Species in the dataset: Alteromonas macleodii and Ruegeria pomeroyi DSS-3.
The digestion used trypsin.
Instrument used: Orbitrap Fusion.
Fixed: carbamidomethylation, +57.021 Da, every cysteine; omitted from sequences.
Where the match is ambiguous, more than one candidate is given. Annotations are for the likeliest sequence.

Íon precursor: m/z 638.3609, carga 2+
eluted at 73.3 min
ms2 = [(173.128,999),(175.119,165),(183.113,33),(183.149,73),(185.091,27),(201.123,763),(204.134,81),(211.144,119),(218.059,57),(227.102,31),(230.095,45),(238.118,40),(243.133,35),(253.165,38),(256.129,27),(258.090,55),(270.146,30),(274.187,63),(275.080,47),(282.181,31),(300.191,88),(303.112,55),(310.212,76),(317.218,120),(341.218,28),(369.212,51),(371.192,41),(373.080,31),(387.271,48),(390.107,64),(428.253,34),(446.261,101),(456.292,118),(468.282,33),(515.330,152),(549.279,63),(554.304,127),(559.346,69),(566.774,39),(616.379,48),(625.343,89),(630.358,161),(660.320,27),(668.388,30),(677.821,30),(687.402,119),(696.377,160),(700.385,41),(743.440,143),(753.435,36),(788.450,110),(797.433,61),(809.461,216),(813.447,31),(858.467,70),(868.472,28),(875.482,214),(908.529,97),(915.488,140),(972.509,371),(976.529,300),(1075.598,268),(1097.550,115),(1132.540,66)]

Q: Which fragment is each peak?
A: y2 at 204.134; y3 at 317.218; y4 at 446.261; y5 at 559.346; y7 at 687.402; y8 at 788.450; y9 at 875.482; y10 at 976.529; y11 at 1075.598; b2 at 201.123; b3 at 300.191; y4-H2O at 428.253; b2-H2O at 183.113; b3-H2O at 282.181; a2 at 173.128; internal LE at 243.133; internal GALE at 371.192

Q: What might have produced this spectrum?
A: {"TVVTSTGALELGK": "near certain"}
Likely interfering peptide: AACGGDLDQLVR, 2+, precursor 637.81. Ions: y1 at 175.119; y2 at 274.187; b3 at 303.112; y3 at 387.271; y4 at 515.330; y5 at 630.358; y6 at 743.440; y7 at 858.467; y8 at 915.488; y9 at 972.509; y10 at 1132.540